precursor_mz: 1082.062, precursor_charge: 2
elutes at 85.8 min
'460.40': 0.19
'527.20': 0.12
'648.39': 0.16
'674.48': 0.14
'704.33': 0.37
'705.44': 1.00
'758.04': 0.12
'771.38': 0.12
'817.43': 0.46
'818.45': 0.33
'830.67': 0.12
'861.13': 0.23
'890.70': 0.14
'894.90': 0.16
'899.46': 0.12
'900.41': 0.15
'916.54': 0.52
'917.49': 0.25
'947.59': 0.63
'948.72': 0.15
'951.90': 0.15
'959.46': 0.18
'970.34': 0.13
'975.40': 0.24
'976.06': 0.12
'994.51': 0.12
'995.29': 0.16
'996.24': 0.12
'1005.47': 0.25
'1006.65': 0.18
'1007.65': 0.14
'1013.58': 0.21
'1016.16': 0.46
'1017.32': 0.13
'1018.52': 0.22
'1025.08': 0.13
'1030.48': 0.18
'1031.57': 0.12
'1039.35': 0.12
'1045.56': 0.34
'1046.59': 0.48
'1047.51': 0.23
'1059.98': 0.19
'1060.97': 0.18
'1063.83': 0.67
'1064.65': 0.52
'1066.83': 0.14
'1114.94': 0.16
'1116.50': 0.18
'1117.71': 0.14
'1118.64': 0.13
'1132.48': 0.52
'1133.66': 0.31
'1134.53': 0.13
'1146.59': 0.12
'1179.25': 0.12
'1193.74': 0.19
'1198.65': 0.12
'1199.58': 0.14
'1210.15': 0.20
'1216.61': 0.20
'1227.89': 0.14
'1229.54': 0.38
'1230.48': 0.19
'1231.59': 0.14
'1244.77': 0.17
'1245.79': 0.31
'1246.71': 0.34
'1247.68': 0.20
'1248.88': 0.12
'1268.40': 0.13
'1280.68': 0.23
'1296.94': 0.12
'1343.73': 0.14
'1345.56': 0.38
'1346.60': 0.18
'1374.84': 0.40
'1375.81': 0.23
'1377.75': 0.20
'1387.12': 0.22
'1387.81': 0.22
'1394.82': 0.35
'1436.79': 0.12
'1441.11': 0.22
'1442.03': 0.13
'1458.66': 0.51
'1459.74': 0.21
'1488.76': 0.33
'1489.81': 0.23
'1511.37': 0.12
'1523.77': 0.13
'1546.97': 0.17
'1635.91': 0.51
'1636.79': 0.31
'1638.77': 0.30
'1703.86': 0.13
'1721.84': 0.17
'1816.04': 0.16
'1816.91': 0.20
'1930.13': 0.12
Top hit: INALLDENSFVEIGAMVTAR
Chance of being right: 0.99
Modified residues: none
Calculated monoisotopic mass: 2162.1042 Da
Intensity explained: 26%
Bonds covered: 11 of 19
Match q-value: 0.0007
Protein: Acetyl-CoA carboxylase, carboxyltransferase component (SAMN02745229_02303, A0A1M5ZIK5)
Species: Butyrivibrio fibrisolvens
Stretches of unproven order: I1-L5, A15-V17, T18-R20
Annotated peaks: 705.44 (y7); 947.59 (y9); 1458.66 (b13); 1046.59 (y10); 1345.56 (b12); 1394.82 (y13); 1638.77 (y15); 1047.51 (y10 iso1); 1280.68 (y12); 1459.74 (b13 iso1); 1816.91 (b17); 1216.61 (b11); 1193.74 (y11); 1346.60 (b12 iso1); 648.39 (y6); 948.72 (y9 iso1); 1199.58 (b11-NH3); 970.34 (b9); 1523.77 (y14); 1198.65 (b11-H2O)

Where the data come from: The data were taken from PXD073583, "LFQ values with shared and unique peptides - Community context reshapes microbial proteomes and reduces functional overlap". Conditions of this sample: medium: YCFA medium. For digestion, trypsin was used. Fragmentation: CID. Fragment masses are of low resolution, good to about 0.5 m/z.